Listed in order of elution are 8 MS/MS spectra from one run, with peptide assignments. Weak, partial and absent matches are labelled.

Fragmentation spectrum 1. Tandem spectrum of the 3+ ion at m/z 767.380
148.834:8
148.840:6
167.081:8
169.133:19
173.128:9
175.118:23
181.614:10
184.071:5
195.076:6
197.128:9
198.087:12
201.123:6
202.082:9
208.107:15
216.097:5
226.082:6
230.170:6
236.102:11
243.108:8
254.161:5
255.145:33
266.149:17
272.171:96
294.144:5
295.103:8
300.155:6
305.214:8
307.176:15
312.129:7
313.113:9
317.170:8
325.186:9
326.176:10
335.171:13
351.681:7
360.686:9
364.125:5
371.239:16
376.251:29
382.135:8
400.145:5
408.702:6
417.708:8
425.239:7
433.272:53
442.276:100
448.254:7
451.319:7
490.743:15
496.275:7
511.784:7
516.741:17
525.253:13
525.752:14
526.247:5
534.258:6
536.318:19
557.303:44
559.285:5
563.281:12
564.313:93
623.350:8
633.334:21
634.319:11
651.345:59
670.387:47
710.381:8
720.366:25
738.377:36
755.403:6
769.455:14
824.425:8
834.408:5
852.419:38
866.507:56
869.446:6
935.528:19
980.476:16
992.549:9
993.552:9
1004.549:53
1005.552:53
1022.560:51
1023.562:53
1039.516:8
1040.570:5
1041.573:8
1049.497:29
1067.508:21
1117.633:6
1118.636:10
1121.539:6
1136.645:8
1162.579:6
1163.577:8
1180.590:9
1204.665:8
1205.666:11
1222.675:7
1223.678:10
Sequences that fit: {"[TMTpro]-AGMSSNQSISS[Phospho]PVLDAVPR": 0.98}
Mods: a TMTpro tag on the N-terminus and phosphorylation on S11
Chemical formula: C87[13C]7H160N25[15N]2O35PS
Bonds covered: 17 of 18
Protein's organism: Homo sapiens
Neutral mass: 2299.118 Da
Residues whose order the peaks leave open: S10-S11
Peak assignments: 169.133: internal PV-CO; 173.128: internal SI-CO; 175.118: y1; 184.071: internal SN-H2O; 197.128: internal PV; 198.087: internal QS-H2O; 201.123: internal SI; 202.082: internal SN; 216.097: internal QS; 243.108: internal NQ; 254.161: y2-H2O; 255.145: y2-NH3; 272.171: y2; 300.155: internal LDA; 305.214: cleaved tag; 364.125: internal S[Phospho]PV; 371.239: y3; 376.251: b1; 425.239: internal PVLD; 433.272: b2; 442.276: y4; 496.275: internal PVLDA; 511.784: y10-H3PO4^2; 536.318: a3; 557.303: y5; 564.313: b3; 623.350: a4; 633.334: b4-H2O; 651.345: b4; 670.387: y6; 710.381: a5; 720.366: b5-H2O; 738.377: b5; 769.455: y7; 824.425: a6; 834.408: b6-H2O; 852.419: b6; 866.507: y8; 935.528: y9-H3PO4; 980.476: b7; 1022.560: y10-H3PO4; 1023.562: y10-H3PO4 M+1; 1039.516: a8; 1049.497: b8-H2O; 1067.508: b8; 1162.579: b9-H2O; 1163.577: b9-H2O M+1; 1180.590: b9; 1222.675: y12-H3PO4; 1223.678: y12-H3PO4 M+1

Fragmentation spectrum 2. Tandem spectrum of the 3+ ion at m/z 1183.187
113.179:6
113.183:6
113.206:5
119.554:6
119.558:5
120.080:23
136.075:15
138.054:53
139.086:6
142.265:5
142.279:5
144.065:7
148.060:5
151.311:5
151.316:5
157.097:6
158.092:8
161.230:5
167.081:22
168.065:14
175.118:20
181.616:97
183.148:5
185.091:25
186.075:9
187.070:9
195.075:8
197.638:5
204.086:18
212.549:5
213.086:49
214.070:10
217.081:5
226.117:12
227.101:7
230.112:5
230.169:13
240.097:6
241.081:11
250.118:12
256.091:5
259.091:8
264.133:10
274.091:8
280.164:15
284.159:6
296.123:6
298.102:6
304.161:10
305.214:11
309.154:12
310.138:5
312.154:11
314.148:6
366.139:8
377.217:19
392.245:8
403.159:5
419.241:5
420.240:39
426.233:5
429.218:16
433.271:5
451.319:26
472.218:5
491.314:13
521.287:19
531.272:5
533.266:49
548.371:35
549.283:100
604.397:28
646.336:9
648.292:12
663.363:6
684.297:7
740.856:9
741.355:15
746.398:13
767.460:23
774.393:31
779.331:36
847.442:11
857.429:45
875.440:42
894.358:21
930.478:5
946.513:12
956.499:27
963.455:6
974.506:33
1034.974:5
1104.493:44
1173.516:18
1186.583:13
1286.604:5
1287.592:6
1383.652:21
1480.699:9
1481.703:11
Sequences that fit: {"[TMTpro]-DEPQTVPDVPSFGES[Phospho]PPLS[Phospho]PIDMDTQER": 0.80, "[TMTpro]-DEPQTVPDVPS[Phospho]FGESPPLS[Phospho]PIDMDTQER": 0.15}
Same sequence; the site is what is uncertain.
Protein's organism: Homo sapiens
Neutral mass: 3546.539 Da
Peak assignments (top candidate): 120.080: immonium F; 157.097: internal PS-CO; 158.092: y1-NH3; 167.081: internal PS-H2O; 175.118: y1; 185.091: internal PS; 187.070: internal GE; 213.086: internal PD; 217.081: internal DT; 226.117: internal PQ; 227.101: internal EP; 230.112: internal QT; 284.159: internal VPS; 304.161: y2; 305.214: cleaved tag; 312.154: internal VPD; 392.245: a1; 420.240: b1; 426.233: internal PQTV; 521.287: a2; 531.272: b2-H2O; 533.266: y4; 549.283: b2; 646.336: b3; 648.292: y5; 740.856: y13-H3PO4^2; 741.355: y13-H3PO4^2 M+1; 746.398: a4; 774.393: b4; 779.331: y6; 847.442: a5; 857.429: b5-H2O; 875.440: b5; 894.358: y7; 946.513: a6; 956.499: b6-H2O; 974.506: b6; 1104.493: y9; 1173.516: y10-H3PO4; 1186.583: b8; 1286.604: y11-H3PO4; 1383.652: y12-H3PO4; 1480.699: y13-H3PO4; 1481.703: y13-H3PO4 M+1

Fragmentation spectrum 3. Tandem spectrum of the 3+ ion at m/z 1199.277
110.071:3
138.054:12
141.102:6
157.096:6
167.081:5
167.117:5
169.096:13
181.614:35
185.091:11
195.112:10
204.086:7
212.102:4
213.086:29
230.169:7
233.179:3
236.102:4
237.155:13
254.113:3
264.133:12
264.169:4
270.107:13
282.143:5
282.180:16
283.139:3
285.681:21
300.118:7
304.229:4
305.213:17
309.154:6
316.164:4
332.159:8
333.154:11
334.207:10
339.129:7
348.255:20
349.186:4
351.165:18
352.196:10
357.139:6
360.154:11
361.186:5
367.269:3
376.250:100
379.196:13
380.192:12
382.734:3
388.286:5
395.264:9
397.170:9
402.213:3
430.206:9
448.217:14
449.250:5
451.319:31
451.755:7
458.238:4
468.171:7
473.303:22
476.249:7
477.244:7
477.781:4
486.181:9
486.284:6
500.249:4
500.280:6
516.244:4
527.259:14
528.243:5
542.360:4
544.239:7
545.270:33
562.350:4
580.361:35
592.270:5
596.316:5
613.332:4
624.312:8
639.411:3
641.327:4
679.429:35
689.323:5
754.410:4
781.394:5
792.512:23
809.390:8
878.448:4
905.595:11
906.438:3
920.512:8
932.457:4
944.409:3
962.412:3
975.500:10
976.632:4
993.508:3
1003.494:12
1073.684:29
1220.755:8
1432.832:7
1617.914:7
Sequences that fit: {"[TMTpro]-APPPPSS[Phospho]PPPGGAPDGSEPSPDFPALLVEK[TMTpro]": 0.65, "[TMTpro]-APPPPS[Phospho]SPPPGGAPDGSEPSPDFPALLVEK[TMTpro]": 0.15, "[TMTpro]-APPPPSSPPPGGAPDGSEPS[Phospho]PDFPALLVEK[TMTpro]": 0.05}
Same sequence; the site is what is uncertain.
Protein's organism: Homo sapiens
Neutral mass: 3594.809 Da
Peak assignments (top candidate): 212.102: internal PGG; 264.133: internal PPS-H2O; 270.107: internal PDG; 282.143: internal PPS; 282.180: internal PAL; 283.139: internal PGGA; 300.118: internal SPD; 305.213: cleaved tag; 309.154: internal PPGG; 316.164: internal FPA; 348.255: a1; 349.186: internal PPPG; 357.139: internal PDGS; 360.154: internal PDF; 376.250: b1; 379.196: internal PPPS; 380.192: internal PPGGA; 395.264: internal PALL; 397.170: internal PSPD; 451.319: y1; 473.303: b2; 476.249: internal PPPPS; 477.244: internal PPPGGA; 486.181: internal PDGSE; 528.243: internal PDFPA; 542.360: a3; 544.239: internal PSPDF; 562.350: y2-H2O; 580.361: y2; 641.327: internal PDFPAL; 679.429: y3; 792.512: y4; 905.595: y5; 920.512: b7-H3PO4; 976.632: y6; 1073.684: y7; 1220.755: y8; 1432.832: y10

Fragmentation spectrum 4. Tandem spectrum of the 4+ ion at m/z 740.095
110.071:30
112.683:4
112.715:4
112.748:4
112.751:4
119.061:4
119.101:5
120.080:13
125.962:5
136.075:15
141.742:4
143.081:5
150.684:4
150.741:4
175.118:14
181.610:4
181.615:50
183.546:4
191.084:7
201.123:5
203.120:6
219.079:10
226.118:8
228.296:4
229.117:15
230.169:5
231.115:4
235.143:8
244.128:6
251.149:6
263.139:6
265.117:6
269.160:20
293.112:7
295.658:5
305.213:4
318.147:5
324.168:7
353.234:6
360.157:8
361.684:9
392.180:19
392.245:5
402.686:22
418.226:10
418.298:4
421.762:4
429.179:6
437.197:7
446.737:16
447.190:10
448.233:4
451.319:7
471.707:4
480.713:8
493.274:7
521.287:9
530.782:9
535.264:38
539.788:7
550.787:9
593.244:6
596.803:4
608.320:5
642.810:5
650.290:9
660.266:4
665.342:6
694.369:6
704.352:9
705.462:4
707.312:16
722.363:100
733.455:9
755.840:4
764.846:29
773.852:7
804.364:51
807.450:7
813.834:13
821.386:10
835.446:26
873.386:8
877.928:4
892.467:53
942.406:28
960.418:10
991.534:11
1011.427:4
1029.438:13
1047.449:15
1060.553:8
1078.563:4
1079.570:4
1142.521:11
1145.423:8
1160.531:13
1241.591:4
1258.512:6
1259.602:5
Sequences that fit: {"[TMTpro]-SESGGLGVSMVEYVLSSS[Phospho]PGDSC[Carbamidomethyl]LR": 0.99}
Mods: a TMTpro tag on the N-terminus, phosphorylation on S18 and carbamidomethylation on C23
Chemical formula: C114[13C]7H199N30[15N]2O47PS2
Bonds covered: 17 of 24
Protein's organism: Homo sapiens
Neutral mass: 2956.351 Da
Residues whose order the peaks leave open: M10-V14, S16-S18, C23-L24
Peak assignments: 136.075: immonium Y; 175.118: y1; 191.084: internal SM-CO; 201.123: internal LS; 203.120: internal MV-CO; 219.079: internal SM; 226.118: internal GVS-H2O; 229.117: internal VE; 231.115: internal MV; 235.143: internal YV-CO; 244.128: internal GVS; 263.139: internal YV; 265.117: internal EY-CO; 293.112: internal EY; 305.213: cleaved tag; 318.147: internal VSM; 360.157: internal MVE; 392.180: internal VEY; 392.245: b1; 402.686: y7^2; 437.197: y8-H3PO4^2; 447.190: internal SMVE; 448.233: y3; 480.713: y9-H3PO4^2; 521.287: b2; 535.264: y4; 608.320: b3; 650.290: y5; 665.342: b4; 694.369: a5; 704.352: b5-H2O; 707.312: y6; 722.363: b5; 804.364: y7; 807.450: a6; 835.446: b6; 873.386: y8-H3PO4; 892.467: b7; 960.418: y9-H3PO4; 991.534: b8; 1047.449: y10-H3PO4; 1060.553: b9-H2O; 1078.563: b9; 1079.570: b9 M+1; 1145.423: y10; 1160.531: y11-H3PO4; 1258.512: y11; 1259.602: y12-H3PO4

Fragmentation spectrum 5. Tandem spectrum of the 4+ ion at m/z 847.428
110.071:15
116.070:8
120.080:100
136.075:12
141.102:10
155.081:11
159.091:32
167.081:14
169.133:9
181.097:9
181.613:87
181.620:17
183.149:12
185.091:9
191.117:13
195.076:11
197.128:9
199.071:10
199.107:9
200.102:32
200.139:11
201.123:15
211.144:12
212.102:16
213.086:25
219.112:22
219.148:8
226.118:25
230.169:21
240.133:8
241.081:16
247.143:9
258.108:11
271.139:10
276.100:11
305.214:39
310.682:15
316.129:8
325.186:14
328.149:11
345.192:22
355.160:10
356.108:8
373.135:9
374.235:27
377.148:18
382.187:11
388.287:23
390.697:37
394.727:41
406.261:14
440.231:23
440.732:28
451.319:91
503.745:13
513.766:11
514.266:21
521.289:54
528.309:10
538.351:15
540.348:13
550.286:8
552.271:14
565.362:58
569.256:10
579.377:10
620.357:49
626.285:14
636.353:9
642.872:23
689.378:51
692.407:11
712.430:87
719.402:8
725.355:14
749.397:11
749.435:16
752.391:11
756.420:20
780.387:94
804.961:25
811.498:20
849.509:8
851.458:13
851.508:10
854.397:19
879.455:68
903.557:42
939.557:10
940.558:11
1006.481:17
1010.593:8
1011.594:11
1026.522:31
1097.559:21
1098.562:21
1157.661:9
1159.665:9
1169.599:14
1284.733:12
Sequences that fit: {"[TMTpro]-TDVC[Carbamidomethyl]VFAAQEDLETM[Oxidation]QAFAQVFNK[TMTpro]": 0.99}
Mods: a TMTpro tag on the N-terminus, carbamidomethylation on C4, oxidation on M15 and a TMTpro tag on K24
Chemical formula: C137[13C]14H234N32[15N]4O47S2
Bonds covered: 14 of 23
Protein's organism: Homo sapiens
Neutral mass: 3385.683 Da
Residues whose order the peaks leave open: A8-A17
Peak assignments: 120.080: immonium F; 271.139: internal AAQ; 305.214: cleaved tag; 373.135: internal QED; 377.148: internal TM[Oxidation]Q; 406.261: b1; 451.319: y1; 521.289: b2; 565.362: y2; 620.357: b3; 712.430: y3; 752.391: a4; 780.387: b4; 811.498: y4; 851.458: a5; 879.455: b5; 939.557: y5; 940.558: y5 M+1; 1010.593: y6; 1026.522: b6; 1097.559: b7; 1098.562: b7 M+1; 1157.661: y7

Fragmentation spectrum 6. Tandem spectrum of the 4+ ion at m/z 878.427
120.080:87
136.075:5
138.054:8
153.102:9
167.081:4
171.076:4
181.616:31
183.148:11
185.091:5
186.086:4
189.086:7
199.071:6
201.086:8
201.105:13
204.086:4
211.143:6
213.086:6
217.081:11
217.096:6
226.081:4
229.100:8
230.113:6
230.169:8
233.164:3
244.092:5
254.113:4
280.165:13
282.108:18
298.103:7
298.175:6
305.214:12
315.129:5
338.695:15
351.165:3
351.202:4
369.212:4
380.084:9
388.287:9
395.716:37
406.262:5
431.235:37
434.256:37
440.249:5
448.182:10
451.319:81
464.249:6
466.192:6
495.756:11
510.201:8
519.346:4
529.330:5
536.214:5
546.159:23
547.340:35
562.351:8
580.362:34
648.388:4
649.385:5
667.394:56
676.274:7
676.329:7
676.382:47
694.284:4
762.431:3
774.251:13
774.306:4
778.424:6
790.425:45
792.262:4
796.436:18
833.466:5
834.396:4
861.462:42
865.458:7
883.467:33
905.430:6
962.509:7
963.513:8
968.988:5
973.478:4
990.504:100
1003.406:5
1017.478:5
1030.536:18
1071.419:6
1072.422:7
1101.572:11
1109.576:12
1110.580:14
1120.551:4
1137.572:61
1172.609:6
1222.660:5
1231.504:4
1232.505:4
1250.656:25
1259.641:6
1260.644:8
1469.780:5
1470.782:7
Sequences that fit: {"[TMTpro]-ELENAEFIPMPDS[Phospho]PSPLSAAFSESEK[TMTpro]": 0.60, "[TMTpro]-ELENAEFIPMPDSPS[Phospho]PLSAAFSESEK[TMTpro]": 0.40}
Same sequence; the site is what is uncertain.
Protein's organism: Homo sapiens
Neutral mass: 3509.679 Da
Peak assignments (top candidate): 120.080: immonium F; 167.081: internal PS-H2O; 183.148: internal IP-CO; 185.091: internal PS; 186.086: internal NA; 189.086: internal SE-CO; 199.071: internal SE-H2O; 201.086: internal AE; 201.105: internal PM-CO; 211.143: internal IP; 213.086: internal PD; 217.081: internal SE; 226.081: internal EN-H2O; 229.100: internal PM; 230.113: internal SAA; 244.092: internal EN; 280.165: internal SPL-H2O; 298.175: internal SPL; 305.214: cleaved tag; 315.129: internal ENA; 369.212: internal PLSA; 380.084: internal PDS[Phospho]; 406.262: a1; 434.256: b1; 440.249: internal PLSAA; 451.319: y1; 519.346: a2; 529.330: b2-H2O; 547.340: b2; 562.351: y2-H2O; 580.362: y2; 648.388: a3; 649.385: y3-H2O; 667.394: y3; 676.382: b3; 762.431: a4; 778.424: y4-H2O; 790.425: b4; 796.436: y4; 833.466: a5; 861.462: b5; 865.458: y5-H2O; 883.467: y5; 962.509: a6; 963.513: a6 M+1; 973.478: b6-NH3; 990.504: b6; 1030.536: y6; 1101.572: y7; 1109.576: a7; 1110.580: a7 M+1; 1120.551: b7-NH3; 1137.572: b7; 1172.609: y8; 1222.660: a8; 1250.656: b8; 1259.641: y9; 1260.644: y9 M+1; 1469.780: y11; 1470.782: y11 M+1

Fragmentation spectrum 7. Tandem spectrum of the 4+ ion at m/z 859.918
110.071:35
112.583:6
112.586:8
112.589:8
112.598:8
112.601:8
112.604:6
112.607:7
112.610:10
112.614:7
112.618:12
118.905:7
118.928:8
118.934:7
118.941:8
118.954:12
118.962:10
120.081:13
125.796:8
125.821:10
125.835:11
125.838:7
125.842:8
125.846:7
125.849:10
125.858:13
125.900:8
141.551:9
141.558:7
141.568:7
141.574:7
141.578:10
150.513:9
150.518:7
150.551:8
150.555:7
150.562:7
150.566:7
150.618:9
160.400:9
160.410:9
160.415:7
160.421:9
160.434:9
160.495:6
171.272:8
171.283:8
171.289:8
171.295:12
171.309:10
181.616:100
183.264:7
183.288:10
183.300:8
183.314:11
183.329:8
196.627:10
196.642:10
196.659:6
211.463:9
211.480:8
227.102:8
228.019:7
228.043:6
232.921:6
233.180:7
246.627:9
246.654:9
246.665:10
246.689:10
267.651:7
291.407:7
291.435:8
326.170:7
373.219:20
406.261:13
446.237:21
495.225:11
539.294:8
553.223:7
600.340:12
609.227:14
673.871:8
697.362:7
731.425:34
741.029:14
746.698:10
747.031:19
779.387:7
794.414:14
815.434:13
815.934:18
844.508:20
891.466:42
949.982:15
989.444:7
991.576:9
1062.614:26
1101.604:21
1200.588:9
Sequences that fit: {"[TMTpro]-TPLDLFAHFGPEPGDHSDPLPPSAPS[Phospho]PTR": 0.95}
Mods: a TMTpro tag on the N-terminus and phosphorylation on S26
Chemical formula: C146[13C]7H228N37[15N]2O49P
Bonds covered: 12 of 28
Protein's organism: Homo sapiens
Neutral mass: 3435.643 Da
Residues whose order the peaks leave open: P2-D4, G10-E12, P13-D15, H16-D18, P19-L20, P21-S26, P27-R29
Peak assignments: 110.071: immonium H; 120.081: immonium F; 326.170: internal PLD; 373.219: y3; 406.261: b1; 446.237: y9-H3PO4^2; 495.225: y9^2; 539.294: y5-H3PO4; 600.340: b8^2; 609.227: internal PGDHSD; 673.871: b9^2; 697.362: y7-H3PO4; 731.425: b4; 746.698: b18^3; 747.031: b18^3 M+1; 794.414: y8-H3PO4; 815.434: b12^2; 815.934: b12^2 M+1; 844.508: b5; 891.466: y9-H3PO4; 949.982: b15^2; 989.444: y9; 991.576: b6; 1062.614: b7; 1101.604: y11-H3PO4

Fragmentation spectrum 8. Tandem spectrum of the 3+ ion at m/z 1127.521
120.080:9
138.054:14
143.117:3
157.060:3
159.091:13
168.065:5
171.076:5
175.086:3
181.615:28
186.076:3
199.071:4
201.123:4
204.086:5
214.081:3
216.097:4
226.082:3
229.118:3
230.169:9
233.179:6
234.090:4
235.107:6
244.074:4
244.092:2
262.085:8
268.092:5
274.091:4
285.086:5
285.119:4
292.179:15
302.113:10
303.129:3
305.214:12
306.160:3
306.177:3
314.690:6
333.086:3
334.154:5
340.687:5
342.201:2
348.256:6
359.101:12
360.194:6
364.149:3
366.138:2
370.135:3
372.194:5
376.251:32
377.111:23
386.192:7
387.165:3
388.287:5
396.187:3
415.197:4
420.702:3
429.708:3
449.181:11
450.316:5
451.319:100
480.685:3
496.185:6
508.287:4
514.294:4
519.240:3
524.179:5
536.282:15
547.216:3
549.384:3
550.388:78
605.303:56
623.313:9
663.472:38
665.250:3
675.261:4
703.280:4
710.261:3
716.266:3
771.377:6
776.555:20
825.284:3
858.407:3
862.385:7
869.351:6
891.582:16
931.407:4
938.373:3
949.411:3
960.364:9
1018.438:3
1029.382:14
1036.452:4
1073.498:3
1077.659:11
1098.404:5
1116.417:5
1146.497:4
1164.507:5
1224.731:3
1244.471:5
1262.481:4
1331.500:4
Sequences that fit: {"[TMTpro]-AC[Carbamidomethyl]S[Phospho]PC[Carbamidomethyl]SSQSSSSGIC[Carbamidomethyl]TDFWDLLVK[TMTpro]": 0.99}
Mods: a TMTpro tag on the N-terminus, carbamidomethylation on C2, phosphorylation on S3, carbamidomethylation on C5, carbamidomethylation on C15 and a TMTpro tag on K24
Chemical formula: C128[13C]14H225N32[15N]4O50PS3
Bonds covered: 12 of 23
Protein's organism: Homo sapiens
Neutral mass: 3379.541 Da
Residues whose order the peaks leave open: P4-C5, S6-Q8, S9-D17
Peak assignments: 120.080: immonium F; 159.091: immonium W; 201.123: internal DL-CO; 216.097: internal SQ; 229.118: internal DL; 234.090: internal C[Carbamidomethyl]T-CO; 244.074: internal C[Carbamidomethyl]T-H2O; 262.085: internal C[Carbamidomethyl]T; 285.119: internal SSQ-H2O; 302.113: internal WD; 303.129: internal SSQ; 305.214: cleaved tag; 306.160: internal FW-CO; 334.154: internal FW; 342.201: internal DLL; 348.256: a1; 359.101: internal C[Carbamidomethyl]TD-H2O; 364.149: internal TDF; 376.251: b1; 377.111: internal C[Carbamidomethyl]TD; 415.197: internal WDL; 449.181: internal DFW; 451.319: y1; 508.287: a2; 524.179: internal C[Carbamidomethyl]TDF; 536.282: b2; 550.388: y2; 605.303: b3-H3PO4; 663.472: y3; 703.280: b3; 776.555: y4; 862.385: b5-H3PO4; 891.582: y5; 949.411: b6-H3PO4; 960.364: b5; 1029.382: b6-H2O; 1036.452: b7-H3PO4; 1077.659: y6; 1116.417: b7-H2O; 1164.507: b8-H3PO4; 1224.731: y7; 1244.471: b8-H2O; 1262.481: b8; 1331.500: b9-H2O

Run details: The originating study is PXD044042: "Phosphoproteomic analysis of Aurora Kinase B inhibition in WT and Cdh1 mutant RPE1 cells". Sample organism: Homo sapiens. The study asks how inhibition of Aurora kinase B with barasertib changes protein phosphorylation in wild-type and Cdh1 mutant RPE1 cells. Conditions were multiplexed with TMT16 labelling, and phosphopeptides were enriched and analysed; both runs hold the pooled labelled mix. Experimental condition: strain: RPE1; material: cells; tmt mix: wild type and Cdh1 mutant, barasertib and untreated. Proteins were cut into peptides with trypsin. The measurements used Orbitrap Eclipse as the mass spectrometer and HCD for fragmentation.